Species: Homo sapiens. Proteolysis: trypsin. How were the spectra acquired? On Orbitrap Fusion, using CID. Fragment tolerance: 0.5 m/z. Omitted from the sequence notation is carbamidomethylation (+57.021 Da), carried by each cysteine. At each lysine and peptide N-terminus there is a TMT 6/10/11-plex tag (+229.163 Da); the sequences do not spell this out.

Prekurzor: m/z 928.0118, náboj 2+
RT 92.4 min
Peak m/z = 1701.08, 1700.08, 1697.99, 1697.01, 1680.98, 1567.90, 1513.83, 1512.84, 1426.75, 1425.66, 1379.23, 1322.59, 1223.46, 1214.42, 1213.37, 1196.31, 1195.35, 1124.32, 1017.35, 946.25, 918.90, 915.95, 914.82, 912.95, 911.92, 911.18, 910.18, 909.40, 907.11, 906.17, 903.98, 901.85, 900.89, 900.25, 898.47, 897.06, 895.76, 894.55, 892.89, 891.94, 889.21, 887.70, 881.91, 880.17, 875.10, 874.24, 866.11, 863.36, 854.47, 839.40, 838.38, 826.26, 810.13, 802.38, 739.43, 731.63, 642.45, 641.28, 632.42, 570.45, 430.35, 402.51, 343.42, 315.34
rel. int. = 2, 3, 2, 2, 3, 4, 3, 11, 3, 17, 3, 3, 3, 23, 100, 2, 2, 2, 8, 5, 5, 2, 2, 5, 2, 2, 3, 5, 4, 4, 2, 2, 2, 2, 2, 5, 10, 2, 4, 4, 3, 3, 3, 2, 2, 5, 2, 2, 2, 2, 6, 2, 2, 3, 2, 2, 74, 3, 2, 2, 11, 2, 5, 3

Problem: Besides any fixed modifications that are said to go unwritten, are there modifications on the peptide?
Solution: No reportable modification.

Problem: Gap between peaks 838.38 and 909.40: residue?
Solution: The match is alanine (A): gap 71.02, residue mass 71.04.

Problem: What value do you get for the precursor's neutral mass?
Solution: 1854.009 Da, where the mass equals 2 times (m/z − 1.00728).

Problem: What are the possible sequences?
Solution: LSPDPVAGSAVSQELR
Estimated probability: 99%

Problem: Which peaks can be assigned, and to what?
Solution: 1213.37 = y12; 642.45 = b4; 1214.42 = y12 isotope; 1425.66 = y14; 1512.84 = y15; 430.35 = b2; 1017.35 = y10; 838.38 = b6; 946.25 = y9; 909.40 = b7; 918.90 = precursor-H2O^2+; 1567.90 = b14; 1223.46 = b11; 1426.75 = y14 isotope; 1680.98 = b15; 1513.83 = y15 isotope; 315.34 = a1; 889.21 = y8; 802.38 = y7; 632.42 = y5; 839.40 = b6 isotope

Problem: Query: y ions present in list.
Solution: y5, y7, y8, y9, y10, y12, y14 and y15.

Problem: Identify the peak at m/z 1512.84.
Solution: m/z 1512.84 represents y15, namely the last 15 residues (SPDPVAGSAVSQELR), charge 1+.

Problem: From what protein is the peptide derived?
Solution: Telomerase Cajal body protein 1 (WRAP53, Q9BUR4), residues 53 to 68.

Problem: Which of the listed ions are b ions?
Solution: b2, b4, b6, b7, b11, b14 and b15.